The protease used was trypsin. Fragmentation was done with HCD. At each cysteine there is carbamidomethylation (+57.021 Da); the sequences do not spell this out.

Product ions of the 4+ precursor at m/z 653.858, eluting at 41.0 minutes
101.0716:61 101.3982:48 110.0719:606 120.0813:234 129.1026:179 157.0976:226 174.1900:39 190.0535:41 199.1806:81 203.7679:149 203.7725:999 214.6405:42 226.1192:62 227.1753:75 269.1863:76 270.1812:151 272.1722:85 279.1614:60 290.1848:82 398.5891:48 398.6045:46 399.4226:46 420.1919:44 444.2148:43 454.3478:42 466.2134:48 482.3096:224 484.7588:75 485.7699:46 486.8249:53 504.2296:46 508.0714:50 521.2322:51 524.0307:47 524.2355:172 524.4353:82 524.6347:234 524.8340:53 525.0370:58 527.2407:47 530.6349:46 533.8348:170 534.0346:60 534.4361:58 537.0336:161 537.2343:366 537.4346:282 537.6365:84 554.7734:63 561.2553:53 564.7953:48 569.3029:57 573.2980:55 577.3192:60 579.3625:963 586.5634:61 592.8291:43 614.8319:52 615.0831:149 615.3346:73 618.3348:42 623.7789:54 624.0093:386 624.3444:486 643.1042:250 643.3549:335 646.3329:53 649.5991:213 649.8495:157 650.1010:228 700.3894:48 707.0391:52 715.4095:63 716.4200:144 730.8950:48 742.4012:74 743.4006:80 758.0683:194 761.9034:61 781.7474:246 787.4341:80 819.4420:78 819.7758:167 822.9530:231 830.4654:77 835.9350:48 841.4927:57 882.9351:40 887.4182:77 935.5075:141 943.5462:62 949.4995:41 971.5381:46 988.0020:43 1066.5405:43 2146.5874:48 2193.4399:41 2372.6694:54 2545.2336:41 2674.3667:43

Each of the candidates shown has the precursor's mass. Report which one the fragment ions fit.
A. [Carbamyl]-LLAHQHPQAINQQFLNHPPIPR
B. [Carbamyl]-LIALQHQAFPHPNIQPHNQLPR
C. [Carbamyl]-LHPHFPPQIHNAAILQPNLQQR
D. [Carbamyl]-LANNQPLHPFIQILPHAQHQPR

Answer: A, [Carbamyl]-LLAHQHPQAINQQFLNHPPIPR.

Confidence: near certain, 99%
Ions assigned:
* 272.1722 = y2+
* 482.3096 = y4+
* 579.3625 = y5+
* 290.1848 = y5++
* 716.4200 = y6+
* 830.4654 = y7+
* 943.5462 = y8+
* 730.8950 = y12++
* 787.4341 = y13++
* 822.9530 = y14++
* 935.5075 = y16++
* 624.0093 = y16+++
* 758.0683 = y19+++
* 781.7474 = y20+++
* 586.5634 = y20++++
* 819.4420 = y21+++
* 614.8319 = y21++++
* 157.0976 = b1+
* 270.1812 = b2+
* 743.4006 = b6+
* 484.7588 = b8++
* 761.9034 = b13++
* 129.1026 = a1+
* 649.5991 = p-NH3++++
* 101.0716 = Q immonium
* 110.0719 = H immonium
* 120.0813 = F immonium
* 615.0831 = y21++++ 13C
* 615.3346 = y21++++ 13C2
* 624.3444 = y16+++ 13C
* 649.8495 = p-NH3++++ 13C
* 650.1010 = p-NH3++++ 13C2
* 819.7758 = y21+++ 13C